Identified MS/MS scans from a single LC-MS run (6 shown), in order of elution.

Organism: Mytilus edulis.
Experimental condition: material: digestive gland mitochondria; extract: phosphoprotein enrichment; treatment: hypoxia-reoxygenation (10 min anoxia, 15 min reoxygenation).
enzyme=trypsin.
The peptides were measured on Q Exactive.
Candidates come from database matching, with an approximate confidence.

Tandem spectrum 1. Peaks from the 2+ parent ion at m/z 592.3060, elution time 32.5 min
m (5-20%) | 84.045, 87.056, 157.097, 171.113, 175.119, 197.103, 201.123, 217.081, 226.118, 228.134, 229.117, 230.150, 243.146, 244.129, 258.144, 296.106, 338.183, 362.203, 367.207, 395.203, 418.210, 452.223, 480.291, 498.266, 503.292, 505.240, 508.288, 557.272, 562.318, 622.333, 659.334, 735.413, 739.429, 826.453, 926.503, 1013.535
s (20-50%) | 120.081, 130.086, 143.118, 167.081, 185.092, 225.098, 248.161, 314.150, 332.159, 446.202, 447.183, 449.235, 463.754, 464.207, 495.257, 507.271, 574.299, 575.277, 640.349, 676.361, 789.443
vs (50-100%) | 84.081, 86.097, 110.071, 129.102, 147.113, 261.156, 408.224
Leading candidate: IDESVHSQLR
Confidence: 99%
Mods: none | Error: -1.6 ppm | Cleavages seen: 6 of 9 | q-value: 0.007 | Neutral mass: 1182.597 Da
Assigned peaks: 84.045 -> immonium E-H2O; 86.097 -> immonium L/I; 110.071 -> immonium H; 175.119 -> y(1); 201.123 -> a(2); 229.117 -> b(2); 332.159 -> b(6)-H2O^2+; 503.292 -> y(4); 622.333 -> y(5)-H2O; 640.349 -> y(5); 739.429 -> y(6); 826.453 -> y(7)

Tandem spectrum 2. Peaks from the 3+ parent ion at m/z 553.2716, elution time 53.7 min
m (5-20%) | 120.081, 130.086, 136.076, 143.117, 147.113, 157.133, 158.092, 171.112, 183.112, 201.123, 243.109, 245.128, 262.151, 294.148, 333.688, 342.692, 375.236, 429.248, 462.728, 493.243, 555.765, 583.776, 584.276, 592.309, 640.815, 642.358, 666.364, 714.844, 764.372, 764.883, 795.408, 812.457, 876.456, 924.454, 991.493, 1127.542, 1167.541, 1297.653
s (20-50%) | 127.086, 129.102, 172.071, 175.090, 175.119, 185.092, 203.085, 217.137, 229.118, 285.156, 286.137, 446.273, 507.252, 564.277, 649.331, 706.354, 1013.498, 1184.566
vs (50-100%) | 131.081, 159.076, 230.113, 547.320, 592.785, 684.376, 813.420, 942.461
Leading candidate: SAAMLGNAEEHTALSR
Confidence: 99%
Mods: none | Error: +2.4 ppm | Cleavages seen: 14 of 15 | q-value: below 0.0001 | Neutral mass: 1656.793 Da
Assigned peaks: 131.081 -> a(2); 143.117 -> LG-CO internal; 158.092 -> y(1)-NH3; 159.076 -> b(2); 171.112 -> LG internal; 172.071 -> GN internal; 175.090 -> AM-CO internal; 175.119 -> y(1); 183.112 -> LS-H2O internal; 201.123 -> LS internal; 203.085 -> AM internal; 230.113 -> b(3); 243.109 -> GNA internal; 262.151 -> y(2); 285.156 -> LGN internal; 333.688 -> y(6)-H2O^2+; 342.692 -> y(6)^2+; 375.236 -> y(3); 429.248 -> y(4)-NH3; 446.273 -> y(4); 462.728 -> y(8)-H2O^2+; 507.252 -> y(9)^2+; 547.320 -> y(5); 555.765 -> y(10)-NH3^2+; 564.277 -> y(10)^2+; 583.776 -> y(11)-H2O^2+; 584.276 -> y(11)-NH3^2+; 592.785 -> y(11)^2+; 640.815 -> y(12)-NH3^2+; 649.331 -> y(12)^2+; 666.364 -> y(6)-H2O; 684.376 -> y(6); 714.844 -> y(13)^2+; 795.408 -> y(7)-H2O; 813.420 -> y(7); 924.454 -> y(8)-H2O; 942.461 -> y(8); 1013.498 -> y(9); 1127.542 -> y(10); 1167.541 -> y(11)-NH3; 1184.566 -> y(11); 1297.653 -> y(12)

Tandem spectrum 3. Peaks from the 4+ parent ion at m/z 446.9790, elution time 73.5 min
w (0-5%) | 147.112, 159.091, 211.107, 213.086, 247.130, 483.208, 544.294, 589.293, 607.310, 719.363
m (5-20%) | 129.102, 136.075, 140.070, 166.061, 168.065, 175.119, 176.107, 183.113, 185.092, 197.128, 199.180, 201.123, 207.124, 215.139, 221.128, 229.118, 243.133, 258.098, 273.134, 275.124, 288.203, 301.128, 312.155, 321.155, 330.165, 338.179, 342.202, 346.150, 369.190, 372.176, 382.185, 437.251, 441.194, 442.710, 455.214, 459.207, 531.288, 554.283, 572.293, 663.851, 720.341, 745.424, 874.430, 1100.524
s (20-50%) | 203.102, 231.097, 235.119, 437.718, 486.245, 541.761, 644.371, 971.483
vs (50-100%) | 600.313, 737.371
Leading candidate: TEVELLEPHHYVYR
Confidence: 99%
Mods: none | Error: -1.4 ppm | Cleavages seen: 12 of 13 | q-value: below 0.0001 | Source protein: Glycogen [starch] synthase (MEDL_19582, A0A8S3RBC4) | Neutral mass: 1783.887 Da
Assigned peaks: 136.075 -> immonium Y; 175.119 -> y(1); 201.123 -> EV-CO internal; 203.102 -> a(2); 207.124 -> PH-CO internal; 211.107 -> EV-H2O internal; 213.086 -> b(2)-H2O; 215.139 -> EL-CO internal; 229.118 -> EV internal; 231.097 -> b(2); 235.119 -> PH internal; 243.133 -> EL internal; 247.130 -> HH-CO internal; 273.134 -> HY-CO internal; 275.124 -> HH internal; 301.128 -> HY internal; 312.155 -> b(3)-H2O; 321.155 -> y(2)-NH3; 330.165 -> b(3); 338.179 -> y(2); 342.202 -> VEL internal; 369.190 -> y(5)^2+; 372.176 -> PHH internal; 437.251 -> y(3); 437.718 -> y(6)^2+; 441.194 -> b(4)-H2O; 459.207 -> b(4); 486.245 -> y(7)^2+; 541.761 -> y(8)-H2O^2+; 544.294 -> a(5); 554.283 -> b(5)-H2O; 572.293 -> b(5); 600.313 -> y(4); 607.310 -> y(9)^2+; 663.851 -> y(10)^2+; 719.363 -> y(11)-H2O^2+; 720.341 -> y(5)-NH3; 737.371 -> y(5); 874.430 -> y(6); 971.483 -> y(7); 1100.524 -> y(8)

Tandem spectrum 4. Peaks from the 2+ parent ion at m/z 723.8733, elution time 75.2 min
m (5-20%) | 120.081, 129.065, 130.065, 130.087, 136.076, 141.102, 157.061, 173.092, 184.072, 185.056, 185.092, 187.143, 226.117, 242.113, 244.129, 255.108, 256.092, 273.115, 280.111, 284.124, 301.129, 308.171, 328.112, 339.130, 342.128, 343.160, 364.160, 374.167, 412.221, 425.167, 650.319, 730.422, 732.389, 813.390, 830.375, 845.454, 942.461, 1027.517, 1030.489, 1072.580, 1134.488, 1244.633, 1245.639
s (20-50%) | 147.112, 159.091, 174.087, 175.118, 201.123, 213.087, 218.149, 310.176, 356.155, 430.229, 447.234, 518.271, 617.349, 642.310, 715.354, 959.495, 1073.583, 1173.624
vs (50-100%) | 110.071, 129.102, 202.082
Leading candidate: RGVWTDDSLIER
Confidence: 90%
Mods: none | Error: +4.0 ppm | Cleavages seen: 4 of 11 | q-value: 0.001 | Source protein: MICOS complex subunit MIC60 (MEDL_49631, A0A8S3TUH2) | Neutral mass: 1445.732 Da
Assigned peaks: 159.091 -> immonium W; 175.118 -> y(1); 715.354 -> b(6); 732.389 -> y(6); 830.375 -> b(7); 1030.489 -> b(9)

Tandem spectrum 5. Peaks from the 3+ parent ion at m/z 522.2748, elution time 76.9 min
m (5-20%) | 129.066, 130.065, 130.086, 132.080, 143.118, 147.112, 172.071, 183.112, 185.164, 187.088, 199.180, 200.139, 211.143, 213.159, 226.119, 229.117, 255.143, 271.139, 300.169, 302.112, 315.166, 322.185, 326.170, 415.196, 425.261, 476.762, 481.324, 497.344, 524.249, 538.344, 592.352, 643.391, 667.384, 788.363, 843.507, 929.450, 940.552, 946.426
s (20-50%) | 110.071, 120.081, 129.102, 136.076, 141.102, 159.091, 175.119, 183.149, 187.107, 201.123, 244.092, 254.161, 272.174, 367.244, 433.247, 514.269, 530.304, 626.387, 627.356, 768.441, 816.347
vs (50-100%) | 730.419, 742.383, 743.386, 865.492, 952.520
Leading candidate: GADVNGVSPTELLHR
Confidence: 99%
Mods: none | Error: +1.3 ppm | Cleavages seen: 9 of 14 | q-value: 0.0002 | Source protein: Adenylate cyclase type 9 (MEDL_18127, A0A8S3RER8) | Neutral mass: 1563.803 Da
Assigned peaks: 110.071 -> immonium H; 129.066 -> b(2); 175.119 -> y(1); 244.092 -> b(3); 271.139 -> VNG internal; 425.261 -> y(3); 433.247 -> y(7)^2+; 476.762 -> y(8)^2+; 538.344 -> y(4); 667.384 -> y(5); 768.441 -> y(6); 865.492 -> y(7); 952.520 -> y(8)
Apparently also in the isolation window: LWDIGGQPR [z=2] - 300.169 -> b(2); 415.196 -> b(3); 514.269 -> y(5); 627.356 -> y(6); 742.383 -> y(7)

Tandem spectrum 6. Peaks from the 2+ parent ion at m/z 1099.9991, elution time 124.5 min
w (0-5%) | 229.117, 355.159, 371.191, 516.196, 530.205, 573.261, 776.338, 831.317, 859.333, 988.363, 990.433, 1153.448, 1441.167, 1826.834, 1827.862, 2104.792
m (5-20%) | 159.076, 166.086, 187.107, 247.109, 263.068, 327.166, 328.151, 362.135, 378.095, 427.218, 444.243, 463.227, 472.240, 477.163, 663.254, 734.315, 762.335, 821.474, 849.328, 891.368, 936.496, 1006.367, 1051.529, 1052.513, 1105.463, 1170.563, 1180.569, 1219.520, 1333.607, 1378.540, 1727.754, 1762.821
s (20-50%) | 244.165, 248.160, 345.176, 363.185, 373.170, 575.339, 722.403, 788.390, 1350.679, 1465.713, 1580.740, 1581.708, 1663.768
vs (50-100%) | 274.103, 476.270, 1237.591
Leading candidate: TGDVVM(+15.99)DDLGEDDVFVLDTK
Confidence: 90%
Mods: oxidation on M6 | Error: -4.6 ppm | Cleavages seen: 17 of 19 | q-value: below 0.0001 | Source protein: Actin-modulator (MEDL_13851, A0A8S3QXW2) | Neutral mass: 2197.984 Da
Assigned peaks: 159.076 -> b(2); 229.117 -> DL internal; 247.109 -> VM(+15.99) internal; 248.160 -> y(2); 263.068 -> M(+15.99)D internal; 274.103 -> b(3); 345.176 -> y(3)-H2O; 355.159 -> b(4)-H2O; 362.135 -> VM(+15.99)D internal; 363.185 -> y(3); 371.191 -> GDVV internal; 373.170 -> b(4); 378.095 -> M(+15.99)DD internal; 444.243 -> a(5); 472.240 -> b(5); 476.270 -> y(4); 477.163 -> VM(+15.99)DD internal; 575.339 -> y(5); 722.403 -> y(6); 821.474 -> y(7); 831.317 -> b(8)-H2O; 849.328 -> b(8); 936.496 -> y(8); 1051.529 -> y(9); 1180.569 -> y(10); 1237.591 -> y(11); 1350.679 -> y(12); 1378.540 -> b(13); 1465.713 -> y(13); 1580.740 -> y(14); 1663.768 -> y(15)-CH4SO; 1727.754 -> y(15); 1826.834 -> y(16)